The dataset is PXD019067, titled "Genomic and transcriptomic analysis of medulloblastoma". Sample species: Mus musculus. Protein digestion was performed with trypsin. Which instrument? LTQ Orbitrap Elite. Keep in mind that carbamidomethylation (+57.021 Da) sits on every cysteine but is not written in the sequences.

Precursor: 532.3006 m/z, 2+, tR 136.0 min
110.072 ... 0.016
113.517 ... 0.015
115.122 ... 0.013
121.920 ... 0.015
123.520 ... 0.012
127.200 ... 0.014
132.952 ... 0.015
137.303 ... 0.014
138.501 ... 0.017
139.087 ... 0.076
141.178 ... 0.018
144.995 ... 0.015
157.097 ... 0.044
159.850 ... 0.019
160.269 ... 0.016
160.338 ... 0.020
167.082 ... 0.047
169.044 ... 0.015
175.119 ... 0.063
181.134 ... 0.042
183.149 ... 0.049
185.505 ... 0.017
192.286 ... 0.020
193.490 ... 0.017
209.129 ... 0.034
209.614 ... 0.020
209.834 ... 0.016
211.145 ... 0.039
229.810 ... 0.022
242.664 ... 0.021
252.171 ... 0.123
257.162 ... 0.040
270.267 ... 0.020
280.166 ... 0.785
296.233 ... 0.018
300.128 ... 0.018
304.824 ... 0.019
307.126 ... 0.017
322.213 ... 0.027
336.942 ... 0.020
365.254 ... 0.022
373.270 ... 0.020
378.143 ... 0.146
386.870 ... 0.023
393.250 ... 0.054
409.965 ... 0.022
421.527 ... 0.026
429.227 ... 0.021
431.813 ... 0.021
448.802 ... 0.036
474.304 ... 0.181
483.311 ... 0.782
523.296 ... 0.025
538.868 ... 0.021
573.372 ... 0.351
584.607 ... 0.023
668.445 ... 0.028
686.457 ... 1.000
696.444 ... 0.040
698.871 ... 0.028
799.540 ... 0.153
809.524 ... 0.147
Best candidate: S[Phospho]PILVTVVR
Est. probability: 0.99
Alternative assignments: none
Mass error: +2.6 ppm; Bond coverage: 6 of 8; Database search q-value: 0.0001; Organism: Mus musculus; Observed mass: 1062.587 Da
Peak assignments: 686.457: y6, 280.166: b3-H3PO4, 483.311: parent-H3PO4^2+, 573.372: y5, 474.304: y4, 799.540: y7, 378.143: b3, 175.119: y1, 393.250: b4-H3PO4, 183.149: PI-CO internal, 167.082: b2-H3PO4, 257.162: y2-NH3, 211.145: PI internal, 448.802: y8^2+, 668.445: y6-H2O, 523.296: parent-H2O^2+